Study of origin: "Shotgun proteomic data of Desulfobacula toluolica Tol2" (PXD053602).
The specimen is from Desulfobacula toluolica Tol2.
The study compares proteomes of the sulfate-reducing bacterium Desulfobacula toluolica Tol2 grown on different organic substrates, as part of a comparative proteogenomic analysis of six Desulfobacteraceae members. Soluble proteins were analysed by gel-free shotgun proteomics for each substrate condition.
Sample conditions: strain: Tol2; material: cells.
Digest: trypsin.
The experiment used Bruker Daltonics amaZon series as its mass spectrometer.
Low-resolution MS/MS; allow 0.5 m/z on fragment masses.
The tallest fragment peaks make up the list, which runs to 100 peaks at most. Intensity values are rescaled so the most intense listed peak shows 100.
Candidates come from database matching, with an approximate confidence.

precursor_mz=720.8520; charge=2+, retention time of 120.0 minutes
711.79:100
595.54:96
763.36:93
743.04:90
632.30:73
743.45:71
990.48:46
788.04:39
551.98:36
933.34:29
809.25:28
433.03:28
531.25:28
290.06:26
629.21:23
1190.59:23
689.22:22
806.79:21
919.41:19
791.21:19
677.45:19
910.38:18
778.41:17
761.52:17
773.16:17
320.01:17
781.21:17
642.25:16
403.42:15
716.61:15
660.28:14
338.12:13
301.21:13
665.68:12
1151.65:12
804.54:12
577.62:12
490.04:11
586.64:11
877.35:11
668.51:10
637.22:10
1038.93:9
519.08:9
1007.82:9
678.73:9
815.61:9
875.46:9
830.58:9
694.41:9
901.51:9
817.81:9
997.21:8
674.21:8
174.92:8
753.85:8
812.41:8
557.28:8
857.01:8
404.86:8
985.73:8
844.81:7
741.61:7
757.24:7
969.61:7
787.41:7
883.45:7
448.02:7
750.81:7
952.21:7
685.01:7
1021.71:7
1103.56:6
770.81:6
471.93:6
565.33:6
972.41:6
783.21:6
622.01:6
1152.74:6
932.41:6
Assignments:
290.06  y2
320.01  b3-H2O
338.12  b3
531.25  y4
565.33  b6
595.54  y11(2+)
632.30  y5
660.28  b7-H2O
677.45  y12(2+)
711.79  prec-H2O(2+)
763.36  y6
809.25  b8
910.38  b9
933.34  y8
972.41  y9-H2O
990.48  y9
1103.56  y10
1151.65  b11
1152.74  b11 M+1
1190.59  y11
Peptide: SYSIGGLMTQLDR
Confidence: confident
Other candidates: none
PTMs: none; Backbone bonds with an ion: 10 of 12; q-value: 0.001; Protein match: HdlA7: heterodisulfide reductase-like protein, iron-sulfur subunit (hdlA7, K0NPG0); Location: 53-65; Taxon: Desulfobacula toluolica